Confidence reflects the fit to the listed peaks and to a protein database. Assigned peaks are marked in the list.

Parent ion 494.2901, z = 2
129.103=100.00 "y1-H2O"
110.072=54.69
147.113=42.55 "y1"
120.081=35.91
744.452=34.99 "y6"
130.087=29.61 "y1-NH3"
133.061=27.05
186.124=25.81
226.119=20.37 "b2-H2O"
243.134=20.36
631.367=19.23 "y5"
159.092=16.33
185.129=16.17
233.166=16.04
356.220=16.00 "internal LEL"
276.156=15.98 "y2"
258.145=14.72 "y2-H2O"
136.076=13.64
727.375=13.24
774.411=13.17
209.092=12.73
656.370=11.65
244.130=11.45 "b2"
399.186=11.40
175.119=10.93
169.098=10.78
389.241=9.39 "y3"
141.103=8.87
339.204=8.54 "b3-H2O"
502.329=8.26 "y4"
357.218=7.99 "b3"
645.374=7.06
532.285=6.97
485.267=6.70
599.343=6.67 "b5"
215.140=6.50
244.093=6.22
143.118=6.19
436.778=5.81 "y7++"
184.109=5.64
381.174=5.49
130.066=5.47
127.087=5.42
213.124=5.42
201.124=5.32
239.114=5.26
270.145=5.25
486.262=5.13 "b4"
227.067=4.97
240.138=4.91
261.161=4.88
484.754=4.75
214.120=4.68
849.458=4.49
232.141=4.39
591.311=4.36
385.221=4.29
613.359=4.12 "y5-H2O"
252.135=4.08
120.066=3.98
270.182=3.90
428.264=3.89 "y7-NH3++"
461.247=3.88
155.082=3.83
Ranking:
  DKLELIEK	confident, 99%
Molecular formula: C44H78N10O15
Error: +0.8 ppm
Intensity explained: 44%
Cleavages seen: 7 of 7
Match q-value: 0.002
Protein match: DNA repair protein RAD50 (A0A8R2LWW5)
Position in protein: 473-480
Taxon: Bombyx mori
Order not shown by the fragments: none

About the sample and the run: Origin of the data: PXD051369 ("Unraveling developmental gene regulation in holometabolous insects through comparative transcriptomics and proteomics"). Derived from Bombyx mori. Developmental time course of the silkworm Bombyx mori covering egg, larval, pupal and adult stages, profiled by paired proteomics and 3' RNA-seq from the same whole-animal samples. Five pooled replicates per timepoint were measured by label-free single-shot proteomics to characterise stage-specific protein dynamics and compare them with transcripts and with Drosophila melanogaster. Sample conditions: material: whole animal; time: pupa, day 3 post-pupation; stage: pupa. The peptides come from proteins digested with trypsin. Instrument used: Orbitrap Exploris 480. Fragmentation used: HCD.